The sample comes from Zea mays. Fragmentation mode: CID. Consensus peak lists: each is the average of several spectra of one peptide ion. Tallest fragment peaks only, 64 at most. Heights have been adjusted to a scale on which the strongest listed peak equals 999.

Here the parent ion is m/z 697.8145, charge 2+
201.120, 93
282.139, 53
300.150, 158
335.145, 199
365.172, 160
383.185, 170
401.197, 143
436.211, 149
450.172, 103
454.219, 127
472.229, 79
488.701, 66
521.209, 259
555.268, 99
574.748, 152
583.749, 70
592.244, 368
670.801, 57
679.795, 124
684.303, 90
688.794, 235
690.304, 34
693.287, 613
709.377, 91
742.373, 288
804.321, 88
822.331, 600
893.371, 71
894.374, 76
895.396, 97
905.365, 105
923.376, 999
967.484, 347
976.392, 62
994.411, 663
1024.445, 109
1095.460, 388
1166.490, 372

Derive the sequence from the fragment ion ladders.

Precursor m/z 697.8145 at 2+ works out to 1393.614 Da neutral mass.

y ladder, starting at 19.018 for water plus a proton, read from the C-terminus:
y? 335.145: +316.127 = a gap of unknown composition
y? 450.172: +115.027 = D
y? 521.209: +71.037 = A
y? 592.244: +71.035 = A
y? 693.287: +101.043 = T
y? 822.331: +129.044 = E
y? 923.376: +101.045 = T
y? 994.411: +71.035 = A
y? 1095.460: +101.049 = T
y? 1166.490: +71.030 = A
Interval from the last y ion to the full peptide (MH+): 228.13 = a gap of unknown composition

b ladder (N-terminus first), start = proton (1.007):
b? 300.150: +299.143 = a gap of unknown composition
b? 401.197: +101.047 = T
b? 472.229: +71.032 = A

Together the steps give (228.13 Da)ATATETAAD(316.127 Da), with each open stretch written as its mass.

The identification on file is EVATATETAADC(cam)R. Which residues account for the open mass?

EV accounts for the 228.13 gap (calc. 228.111).
C(cam)R accounts for the 316.127 gap (calc. 316.132).
The peptide's calculated mass is 1393.614 Da.

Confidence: 0.99
Annotated peaks:
| m/z | ion |
|---|---|
| 335.145 | y2 |
| 450.172 | y3 |
| 521.209 | y4 |
| 592.244 | y5 |
| 693.287 | y6 |
| 822.331 | y7 |
| 923.376 | y8 |
| 994.411 | y9 |
| 1095.460 | y10 |
| 1166.490 | y11 |
| 583.749 | y11^2 |
| 300.150 | b3 |
| 401.197 | b4 |
| 472.229 | b5 |
| 804.321 | y7-18 |
| 905.365 | y8-18 |
| 976.392 | y9-18 |
| 488.701 | y9-18^2 |
| 574.748 | y11-18^2 |
| 282.139 | b3-18 |
| 383.185 | b4-18 |
| 454.219 | b5-18 |
| 555.268 | b6-18 |
| 684.303 | b7-18 |
| 201.120 | a2 |
| 688.794 | parent-18^2 |